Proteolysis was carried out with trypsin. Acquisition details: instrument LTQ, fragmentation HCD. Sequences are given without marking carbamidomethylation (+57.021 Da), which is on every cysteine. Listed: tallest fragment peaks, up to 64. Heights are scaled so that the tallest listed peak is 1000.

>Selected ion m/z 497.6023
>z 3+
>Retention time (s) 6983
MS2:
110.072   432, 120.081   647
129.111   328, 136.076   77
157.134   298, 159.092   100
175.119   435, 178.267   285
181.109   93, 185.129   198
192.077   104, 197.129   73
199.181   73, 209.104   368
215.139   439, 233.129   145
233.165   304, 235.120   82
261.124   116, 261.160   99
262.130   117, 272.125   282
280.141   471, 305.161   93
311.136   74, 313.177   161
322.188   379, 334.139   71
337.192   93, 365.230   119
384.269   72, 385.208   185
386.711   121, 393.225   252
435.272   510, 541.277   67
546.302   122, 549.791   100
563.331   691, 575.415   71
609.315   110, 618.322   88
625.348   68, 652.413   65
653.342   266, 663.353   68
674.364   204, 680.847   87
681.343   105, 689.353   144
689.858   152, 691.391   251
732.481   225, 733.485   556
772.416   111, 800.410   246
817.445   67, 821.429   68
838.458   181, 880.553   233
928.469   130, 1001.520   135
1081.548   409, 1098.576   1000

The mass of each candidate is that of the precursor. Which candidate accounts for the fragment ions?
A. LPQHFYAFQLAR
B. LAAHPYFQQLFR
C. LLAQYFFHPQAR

LAAHPYFQQLFR, choice B.

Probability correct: 99%
Fragment ions: 110.07 immonium H; 120.08 immonium F; 136.08 immonium Y; 157.13 a2; 175.12 y1; 181.11 internal-AH-CO; 185.13 b2; 209.10 internal-AH; 233.13 internal-PY-CO; 233.17 internal-LF-CO; 235.12 internal-HP; 261.12 internal-PY; 261.16 internal-LF; 280.14 internal-AAH; 305.16 y2-NH3; 322.19 y2; 365.23 a4; 393.23 b4; 435.27 y3; 541.28 y8-NH3++; 546.30 y4-NH3; 549.79 y8++; 563.33 y4; 618.32 y9++; 625.35 a6; 653.34 b6; 674.36 y5-NH3; 680.85 y11-NH3++; 681.34 y11-NH3++ 13C; 689.35 y11++; 689.86 y11++ 13C; 691.39 y5; 772.42 a7; 800.41 b7; 821.43 y6-NH3; 838.46 y6; 928.47 b8; 1001.52 y7; 1081.55 y8-NH3; 1098.58 y8